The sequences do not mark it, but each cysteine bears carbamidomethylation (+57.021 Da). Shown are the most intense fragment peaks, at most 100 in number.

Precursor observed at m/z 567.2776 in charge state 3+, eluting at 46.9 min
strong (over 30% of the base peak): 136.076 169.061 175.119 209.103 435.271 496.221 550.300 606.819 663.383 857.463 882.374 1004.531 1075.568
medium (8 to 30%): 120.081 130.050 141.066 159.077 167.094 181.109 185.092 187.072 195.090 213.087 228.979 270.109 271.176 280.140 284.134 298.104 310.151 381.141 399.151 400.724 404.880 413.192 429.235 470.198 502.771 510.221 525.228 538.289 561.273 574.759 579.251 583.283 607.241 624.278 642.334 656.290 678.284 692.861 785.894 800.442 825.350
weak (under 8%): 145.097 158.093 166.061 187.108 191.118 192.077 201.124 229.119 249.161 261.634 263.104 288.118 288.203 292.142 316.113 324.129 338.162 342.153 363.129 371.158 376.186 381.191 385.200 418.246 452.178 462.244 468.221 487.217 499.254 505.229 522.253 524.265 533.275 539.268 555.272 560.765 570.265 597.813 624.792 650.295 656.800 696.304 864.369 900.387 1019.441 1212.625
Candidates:
#1 EGETAHAFGHLDFIR (99%)
PTMs: none; Mass error: -0.3 ppm; Explained intensity: 72%; Observed mass: 1698.811 Da; Peptide ends: one end was not made by the enzyme
Peak annotations: [(120.081, "imm(F)"), (158.093, "y1-NH3"), (159.077, "a2"), (169.061, "b2-H2O"), (175.119, "y1"), (181.109, "int(AH-CO)"), (187.072, "b2"), (201.124, "int(LD-CO)"), (209.103, "int(AH)"), (229.119, "int(LD)"), (263.104, "int(DF)"), (271.176, "y2-NH3"), (280.140, "int(AHA)"), (288.118, "a3"), (288.203, "y2"), (292.142, "int(TAH-H2O)"), (298.104, "b3-H2O"), (310.151, "int(TAH)"), (316.113, "b3"), (376.186, "int(LDF)"), (381.191, "int(TAHA)"), (399.151, "b4-H2O"), (400.724, "y6++"), (413.192, "int(HAFG)"), (418.246, "y3-NH3"), (429.235, "y7++"), (435.271, "y3"), (462.244, "y12+++"), (502.771, "y8++"), (510.221, "b10-H2O++"), (524.265, "y14+++"), (533.275, "y4-NH3"), (538.289, "y9++"), (550.300, "y4"), (561.273, "precursor-H2O+++"), (597.813, "y10-H2O++"), (606.819, "y10++"), (607.241, "b6-H2O"), (624.278, "b12-H2O++"), (642.334, "y11++"), (663.383, "y5"), (678.284, "b7-H2O"), (692.861, "y12++"), (785.894, "y14++"), (800.442, "y6"), (825.350, "b8-H2O"), (857.463, "y7"), (882.374, "b9-H2O"), (900.387, "b9"), (1004.531, "y8"), (1019.441, "b10-H2O"), (1075.568, "y9"), (1212.625, "y10")]

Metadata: Digestion enzyme: trypsin. Mass spectrometer: Orbitrap Exploris 480. Fragmentation method: HCD.